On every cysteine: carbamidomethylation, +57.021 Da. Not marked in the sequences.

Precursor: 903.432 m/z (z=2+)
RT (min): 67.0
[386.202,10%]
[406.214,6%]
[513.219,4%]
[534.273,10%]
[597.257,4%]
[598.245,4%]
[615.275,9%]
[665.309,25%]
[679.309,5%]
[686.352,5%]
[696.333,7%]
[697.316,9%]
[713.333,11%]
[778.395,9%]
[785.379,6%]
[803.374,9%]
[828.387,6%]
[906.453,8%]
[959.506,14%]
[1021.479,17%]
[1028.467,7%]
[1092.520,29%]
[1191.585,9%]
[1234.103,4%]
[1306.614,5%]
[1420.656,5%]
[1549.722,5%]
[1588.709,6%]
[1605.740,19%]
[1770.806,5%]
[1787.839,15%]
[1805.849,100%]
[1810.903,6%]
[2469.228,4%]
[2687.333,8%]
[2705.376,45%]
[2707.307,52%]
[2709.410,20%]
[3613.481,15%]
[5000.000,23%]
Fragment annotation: {"prec+": 1805.849, "y9+": 1092.520, "y5+": 665.309, "y14+": 1605.740, "y8+": 1021.479, "y4+": 534.273, "b4+": 386.202, "b6+": 615.275, "y10+": 1191.585, "b7-NH3+": 697.316, "y14++": 803.374, "y6+": 778.395, "y7+": 906.453, "b7-H2O+": 696.333, "b10+": 1028.467, "b8+": 785.379, "y14-NH3+": 1588.709, "y3+": 406.214, "y11+": 1306.614, "y12+": 1420.656, "b6-H2O+": 597.257, "b6-NH3+": 598.245}
Suggested sequence: SIGQNDVADQIMQQMK - almost certain, 99%
Modifications: none | Molecular formula: C73H124N22O27S2 | Share of listed intensity explained: 56% | Residues the ladder does not order: S1-I2, G3-Q4, Q14-K16

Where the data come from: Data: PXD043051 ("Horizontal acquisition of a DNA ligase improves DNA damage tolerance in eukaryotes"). Sample source (organism): Adineta vaga. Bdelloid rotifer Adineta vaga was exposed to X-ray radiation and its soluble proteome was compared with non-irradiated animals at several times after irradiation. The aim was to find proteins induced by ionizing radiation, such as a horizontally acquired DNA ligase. Experimental condition: material: whole animal soluble protein extract. Protease: trypsin. The peptides were measured on timsTOF Pro.